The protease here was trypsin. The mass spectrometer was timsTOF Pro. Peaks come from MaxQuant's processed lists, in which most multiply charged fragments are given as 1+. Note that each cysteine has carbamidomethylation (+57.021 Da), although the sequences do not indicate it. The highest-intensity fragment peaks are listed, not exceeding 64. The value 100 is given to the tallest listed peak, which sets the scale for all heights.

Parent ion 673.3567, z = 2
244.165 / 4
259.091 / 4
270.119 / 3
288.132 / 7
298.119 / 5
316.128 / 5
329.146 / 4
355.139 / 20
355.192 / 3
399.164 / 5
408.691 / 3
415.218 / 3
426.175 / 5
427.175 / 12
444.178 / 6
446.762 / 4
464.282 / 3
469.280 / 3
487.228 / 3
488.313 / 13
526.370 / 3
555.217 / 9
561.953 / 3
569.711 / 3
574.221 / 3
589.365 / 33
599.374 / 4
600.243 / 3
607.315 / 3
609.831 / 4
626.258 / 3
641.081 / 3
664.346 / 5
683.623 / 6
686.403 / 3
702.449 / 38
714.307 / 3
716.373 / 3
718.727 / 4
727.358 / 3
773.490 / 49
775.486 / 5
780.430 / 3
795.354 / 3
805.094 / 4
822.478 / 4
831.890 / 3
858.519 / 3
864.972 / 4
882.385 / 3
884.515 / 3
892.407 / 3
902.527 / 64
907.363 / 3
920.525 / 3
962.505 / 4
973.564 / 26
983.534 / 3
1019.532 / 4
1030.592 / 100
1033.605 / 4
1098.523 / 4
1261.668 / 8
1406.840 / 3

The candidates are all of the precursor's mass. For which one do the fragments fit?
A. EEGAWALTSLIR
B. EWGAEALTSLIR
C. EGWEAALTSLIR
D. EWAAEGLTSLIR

EWGAEALTSLIR, option B. The number of matched b and y ions is 6 for A, 8 for B, 5 for C and 5 for D.

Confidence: very strong, 99%
Explained peaks:
a2 288.132
b2-H2O 298.119
b2 316.128
int GAEA 329.146
b3-H2O 355.139
int EALT 415.218
b4-H2O 426.175
y4 488.313
b5-H2O 555.217
y5 589.365
b6-H2O 626.258
prec-H2O^2 664.346
y6 702.449
y7 773.490
y8-H2O 884.515
y8 902.527
y9 973.564
y10 1030.592